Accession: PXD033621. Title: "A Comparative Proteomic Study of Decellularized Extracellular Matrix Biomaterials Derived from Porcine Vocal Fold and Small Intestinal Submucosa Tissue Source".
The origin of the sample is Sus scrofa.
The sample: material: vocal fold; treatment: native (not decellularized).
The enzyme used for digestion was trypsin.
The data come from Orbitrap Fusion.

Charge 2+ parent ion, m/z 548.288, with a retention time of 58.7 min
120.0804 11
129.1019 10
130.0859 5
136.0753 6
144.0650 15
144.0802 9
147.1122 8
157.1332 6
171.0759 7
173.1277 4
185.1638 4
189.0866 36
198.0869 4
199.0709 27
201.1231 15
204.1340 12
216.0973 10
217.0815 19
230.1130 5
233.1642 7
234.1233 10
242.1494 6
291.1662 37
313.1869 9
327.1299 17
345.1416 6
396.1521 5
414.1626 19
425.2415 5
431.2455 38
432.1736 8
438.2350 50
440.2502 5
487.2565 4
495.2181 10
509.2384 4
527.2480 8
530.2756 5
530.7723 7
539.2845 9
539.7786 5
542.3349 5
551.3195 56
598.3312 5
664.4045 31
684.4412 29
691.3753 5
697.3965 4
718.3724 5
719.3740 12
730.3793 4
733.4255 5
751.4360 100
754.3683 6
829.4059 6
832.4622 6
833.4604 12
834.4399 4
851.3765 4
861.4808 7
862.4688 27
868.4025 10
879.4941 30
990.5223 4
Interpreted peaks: [(147.11, "y1"), (204.13, "y2"), (291.17, "y3"), (438.24, "y4"), (551.32, "y5"), (664.40, "y6"), (751.44, "y7"), (879.49, "y8"), (440.25, "y8^2"), (217.08, "b2"), (345.14, "b3"), (432.17, "b4"), (129.10, "y1-18"), (130.09, "y1-17"), (733.43, "y7-18"), (861.48, "y8-18"), (862.47, "y8-17"), (431.25, "y8-18^2"), (199.07, "b2-18"), (327.13, "b3-18"), (414.16, "b4-18"), (527.25, "b5-18"), (189.09, "a2"), (539.28, "p-18^2"), (539.78, "p-17^2"), (173.13, "int. SI-28"), (198.09, "int. QS-18"), (201.12, "int. SI"), (216.10, "int. QS"), (230.11, "int. TQ"), (120.08, "F immonium")]
Putative peptide: DTQSIIFSGK, toss-up; alternatively DTQSILFSGK, toss-up
The I/L forms fit the peaks equally well.
Observed mass: 1094.561 Da